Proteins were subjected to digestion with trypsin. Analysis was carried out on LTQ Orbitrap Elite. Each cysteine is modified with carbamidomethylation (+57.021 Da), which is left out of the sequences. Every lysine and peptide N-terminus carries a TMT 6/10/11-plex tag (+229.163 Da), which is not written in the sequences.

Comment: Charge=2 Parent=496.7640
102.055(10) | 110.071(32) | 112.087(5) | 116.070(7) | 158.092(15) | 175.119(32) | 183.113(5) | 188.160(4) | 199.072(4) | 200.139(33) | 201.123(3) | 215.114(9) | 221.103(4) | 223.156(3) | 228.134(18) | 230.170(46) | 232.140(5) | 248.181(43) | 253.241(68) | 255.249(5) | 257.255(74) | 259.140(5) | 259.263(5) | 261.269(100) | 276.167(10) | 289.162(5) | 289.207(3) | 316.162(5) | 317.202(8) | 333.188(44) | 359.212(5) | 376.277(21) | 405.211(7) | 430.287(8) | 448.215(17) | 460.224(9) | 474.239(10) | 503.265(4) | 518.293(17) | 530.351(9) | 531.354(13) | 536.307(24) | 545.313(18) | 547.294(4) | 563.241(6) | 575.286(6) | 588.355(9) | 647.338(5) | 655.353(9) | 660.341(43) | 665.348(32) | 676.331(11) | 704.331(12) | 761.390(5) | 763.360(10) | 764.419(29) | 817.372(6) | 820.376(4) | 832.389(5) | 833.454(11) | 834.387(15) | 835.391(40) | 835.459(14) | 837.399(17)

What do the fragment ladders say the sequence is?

Precursor at m/z 496.7640 and 2+, hence neutral mass 991.513 Da.

y series, reading in from the C-terminus, initial value water plus a proton (19.018):
y1 175.119: +156.101 = R
y2 232.140: +57.021 = G
y3 333.188: +101.048 = T
y4 448.215: +115.027 = D
y5 563.241: +115.026 = D
y6 676.331: +113.090 = L/I
From the last y ion to the intact peptide (MH+): 316.19 = S with the terminal +229.16

The b ladder begins at 1.007 (a proton) and is read from the N-terminus:
b1 317.202: +316.195 = S with the terminal +229.16
b2 430.287: +113.085 = L/I
b3 545.313: +115.026 = D
b4 660.341: +115.028 = D
b5 761.390: +101.049 = T
Delta mass, final b ion to full peptide (MH+ minus water): 213.12 = a gap, perhaps G + R, or N + V

SIDDTGR, calculated mass 991.514 Da, is the peptide that was matched. The masses do not tell L from I, so that choice is not read from the ladders.

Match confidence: firm
Fragment matches: 175.119 y1+, 232.140 y2+, 333.188 y3+, 448.215 y4+, 563.241 y5+, 676.331 y6+, 317.202 b1+, 430.287 b2+, 545.313 b3+, 660.341 b4+, 761.390 b5+, 158.092 y1-NH3+, 215.114 y2-NH3+, 316.162 y3-NH3+, 289.207 a1+, 112.087 imm(R-NH3), 230.170 cleaved tag